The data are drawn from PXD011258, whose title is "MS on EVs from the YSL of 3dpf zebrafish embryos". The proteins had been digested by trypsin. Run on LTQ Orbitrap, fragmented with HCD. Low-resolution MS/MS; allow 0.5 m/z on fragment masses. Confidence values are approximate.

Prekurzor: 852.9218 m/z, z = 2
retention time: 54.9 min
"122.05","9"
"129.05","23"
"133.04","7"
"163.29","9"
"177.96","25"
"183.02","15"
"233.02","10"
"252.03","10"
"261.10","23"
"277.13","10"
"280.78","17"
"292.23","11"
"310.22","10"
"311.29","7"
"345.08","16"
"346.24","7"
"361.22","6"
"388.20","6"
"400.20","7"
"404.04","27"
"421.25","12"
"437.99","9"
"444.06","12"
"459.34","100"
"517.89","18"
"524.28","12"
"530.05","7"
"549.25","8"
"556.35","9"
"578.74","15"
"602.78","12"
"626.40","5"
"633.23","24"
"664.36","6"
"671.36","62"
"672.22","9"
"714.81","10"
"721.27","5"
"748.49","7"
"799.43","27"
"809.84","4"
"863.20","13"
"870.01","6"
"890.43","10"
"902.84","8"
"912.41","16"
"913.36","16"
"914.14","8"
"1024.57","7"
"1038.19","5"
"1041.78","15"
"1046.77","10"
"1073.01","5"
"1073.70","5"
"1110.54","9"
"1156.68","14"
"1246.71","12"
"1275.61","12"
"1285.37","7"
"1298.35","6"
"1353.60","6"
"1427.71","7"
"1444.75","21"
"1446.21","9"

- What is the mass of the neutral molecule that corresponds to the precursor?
  That works out to 1703.829 Da: (m/z − 1.00728) × 2.

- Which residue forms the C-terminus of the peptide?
  R, arginine.

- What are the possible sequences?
  1. FLC[+57.0215]QDELKPDNVAR: 99%

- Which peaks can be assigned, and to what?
  345.08	y3
459.34	y4
671.36	y6
799.43	y7
400.20	y7^2+
912.41	y8
1041.78	y9
1156.68	y10
578.74	y10^2+
1444.75	y12
261.10	b2
421.25	b3
549.25	b4
664.36	b5
517.89	b8^2+
1246.71	b10
556.35	y5-H2O
1024.57	y9-NH3
1427.71	y12-NH3
233.02	a2
672.22	y6 isotope